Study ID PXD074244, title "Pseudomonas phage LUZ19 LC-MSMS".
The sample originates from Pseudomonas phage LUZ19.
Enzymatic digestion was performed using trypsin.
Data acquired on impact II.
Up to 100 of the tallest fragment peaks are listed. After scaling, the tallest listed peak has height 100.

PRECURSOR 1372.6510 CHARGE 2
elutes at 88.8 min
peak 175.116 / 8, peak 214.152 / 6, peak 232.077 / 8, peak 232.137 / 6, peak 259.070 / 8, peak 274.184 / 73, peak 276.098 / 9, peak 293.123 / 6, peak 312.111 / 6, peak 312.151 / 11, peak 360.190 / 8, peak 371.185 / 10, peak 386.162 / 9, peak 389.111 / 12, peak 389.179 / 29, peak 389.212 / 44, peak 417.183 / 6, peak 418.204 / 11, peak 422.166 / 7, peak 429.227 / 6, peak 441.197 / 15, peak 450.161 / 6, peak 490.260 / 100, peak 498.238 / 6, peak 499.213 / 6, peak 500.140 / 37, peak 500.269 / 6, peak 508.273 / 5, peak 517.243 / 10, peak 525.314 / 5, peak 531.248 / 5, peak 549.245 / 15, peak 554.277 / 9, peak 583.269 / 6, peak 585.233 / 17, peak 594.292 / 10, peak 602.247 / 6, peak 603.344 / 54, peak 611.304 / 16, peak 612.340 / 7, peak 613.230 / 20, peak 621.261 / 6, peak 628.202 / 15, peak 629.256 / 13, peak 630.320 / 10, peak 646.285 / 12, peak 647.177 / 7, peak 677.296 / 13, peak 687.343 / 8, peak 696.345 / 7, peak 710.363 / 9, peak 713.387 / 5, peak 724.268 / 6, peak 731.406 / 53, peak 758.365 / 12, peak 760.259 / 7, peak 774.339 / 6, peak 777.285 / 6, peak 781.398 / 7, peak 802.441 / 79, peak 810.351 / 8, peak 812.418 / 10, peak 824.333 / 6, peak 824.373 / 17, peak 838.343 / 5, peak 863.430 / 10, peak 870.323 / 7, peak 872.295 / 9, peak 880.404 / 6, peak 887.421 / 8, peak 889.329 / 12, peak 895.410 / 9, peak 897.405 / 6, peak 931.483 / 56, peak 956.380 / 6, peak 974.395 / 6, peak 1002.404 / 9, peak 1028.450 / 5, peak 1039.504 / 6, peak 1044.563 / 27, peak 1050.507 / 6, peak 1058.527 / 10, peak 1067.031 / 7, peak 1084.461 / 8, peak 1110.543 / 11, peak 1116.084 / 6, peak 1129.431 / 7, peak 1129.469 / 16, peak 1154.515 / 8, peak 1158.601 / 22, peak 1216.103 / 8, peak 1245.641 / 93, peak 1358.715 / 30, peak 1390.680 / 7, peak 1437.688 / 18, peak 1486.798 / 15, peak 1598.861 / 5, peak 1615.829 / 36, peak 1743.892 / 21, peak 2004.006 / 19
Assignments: y1 175.116 | y2 274.184 | y3 389.212 | y4 490.260 | y5 603.344 | y6 731.406 | y7 802.441 | y8 931.483 | y9 1044.563 | y10 1158.601 | y11 1245.641 | y12 1358.715 | y13 1486.798 | y14 1615.829 | y15 1743.892 | y17 2004.006 | b4 500.140 | b5 613.230 | b9 1129.469 | y6-H2O 713.387 | y15-H2O^2 863.430 | b6-NH3 724.268 | b7-H2O 870.323 | a5 585.233 | internal QM[Oxidation] 276.098 | internal QLQM[Oxidation] 517.243
Candidates, best first:
* YC[Trioxidation]GQLQM[Oxidation]IQEQISNLEAQITDVR | fairly high, 85%
Modifications: trioxidation on C2 and oxidation on M7 | Chemical formula: C113H186N32O43S2 | Monoisotopic mass: 2743.2793 Da | Mass error: +3.0 ppm | Share of listed intensity explained: 58% | From protein: Keratin, type I cytoskeletal 9 (KRT9, P35527) | Residues: 405-427 | Organism: Homo sapiens | Residues the ladder does not order: Y1-Q4, M7-I8